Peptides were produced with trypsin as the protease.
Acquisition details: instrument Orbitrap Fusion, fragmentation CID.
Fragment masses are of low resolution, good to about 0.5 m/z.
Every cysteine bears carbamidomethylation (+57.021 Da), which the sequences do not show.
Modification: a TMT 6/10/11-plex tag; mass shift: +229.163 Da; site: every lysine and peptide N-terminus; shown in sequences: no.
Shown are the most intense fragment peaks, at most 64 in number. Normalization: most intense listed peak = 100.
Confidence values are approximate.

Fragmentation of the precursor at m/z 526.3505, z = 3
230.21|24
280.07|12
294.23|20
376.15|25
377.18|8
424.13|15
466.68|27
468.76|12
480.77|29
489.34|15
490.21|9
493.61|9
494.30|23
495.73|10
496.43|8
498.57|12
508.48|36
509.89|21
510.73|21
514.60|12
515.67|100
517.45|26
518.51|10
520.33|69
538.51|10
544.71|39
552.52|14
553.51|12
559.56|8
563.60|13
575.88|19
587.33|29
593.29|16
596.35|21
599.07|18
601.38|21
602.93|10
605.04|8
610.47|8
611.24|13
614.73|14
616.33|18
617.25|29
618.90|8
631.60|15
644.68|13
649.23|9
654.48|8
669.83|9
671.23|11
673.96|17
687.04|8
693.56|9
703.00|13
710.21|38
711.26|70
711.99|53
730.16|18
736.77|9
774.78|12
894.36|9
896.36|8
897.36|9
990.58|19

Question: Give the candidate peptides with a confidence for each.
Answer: KPYIQLK (95%)

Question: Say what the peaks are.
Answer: {"376.15": "y1", "489.34": "y2", "617.25": "y3", "990.58": "y6", "495.73": "y6++", "587.33": "b1", "294.23": "b1++", "424.13": "b3++", "480.77": "b4++", "544.71": "b5++", "601.38": "b6++", "559.56": "a1", "520.33": "precursor-H2O+++", "377.18": "y1 iso1"}